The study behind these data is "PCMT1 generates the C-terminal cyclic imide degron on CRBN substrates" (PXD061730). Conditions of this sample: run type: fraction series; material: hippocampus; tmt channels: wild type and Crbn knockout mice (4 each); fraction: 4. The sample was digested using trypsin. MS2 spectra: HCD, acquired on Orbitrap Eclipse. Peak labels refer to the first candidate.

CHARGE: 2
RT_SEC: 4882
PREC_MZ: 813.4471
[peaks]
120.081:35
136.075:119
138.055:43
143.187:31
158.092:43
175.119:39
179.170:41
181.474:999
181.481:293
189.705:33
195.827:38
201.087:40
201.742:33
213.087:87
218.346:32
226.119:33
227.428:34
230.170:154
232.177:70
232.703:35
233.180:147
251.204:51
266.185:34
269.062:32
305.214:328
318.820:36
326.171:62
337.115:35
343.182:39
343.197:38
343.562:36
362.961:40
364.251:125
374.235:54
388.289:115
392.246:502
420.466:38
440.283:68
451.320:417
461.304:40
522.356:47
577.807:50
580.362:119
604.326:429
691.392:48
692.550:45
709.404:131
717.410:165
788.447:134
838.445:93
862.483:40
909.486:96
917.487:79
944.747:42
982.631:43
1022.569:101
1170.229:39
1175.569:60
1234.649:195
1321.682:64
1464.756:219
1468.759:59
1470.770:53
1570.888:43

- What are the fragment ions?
  451.320: y(1) +K(tmtpro), 580.362: y(2) +E, 709.404: y(3) +E, 838.445: y(4) +E, 909.486: y(5) +A, 1022.569: y(6) +L, 1234.649: y(8) +PD, 392.246: b(1) +(tmtpro)-S, 604.326: b(3) +PD, 717.410: b(4) +L, 788.447: b(5) +A, 917.487: b(6) +E, 1175.569: b(8) +EE, 691.392: y(3)-18, 364.251: a(1), 461.304: a(2), 326.171: int. PDL, 305.214: whole tag

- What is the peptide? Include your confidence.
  {"(tmtpro)-SPDLAEEEK(tmtpro)": "99%"}

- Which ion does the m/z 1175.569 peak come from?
  Ion: b(8). m/z: 1175.569. Corresponds to the first 8 residues (SPDLAEEE), charge 1+.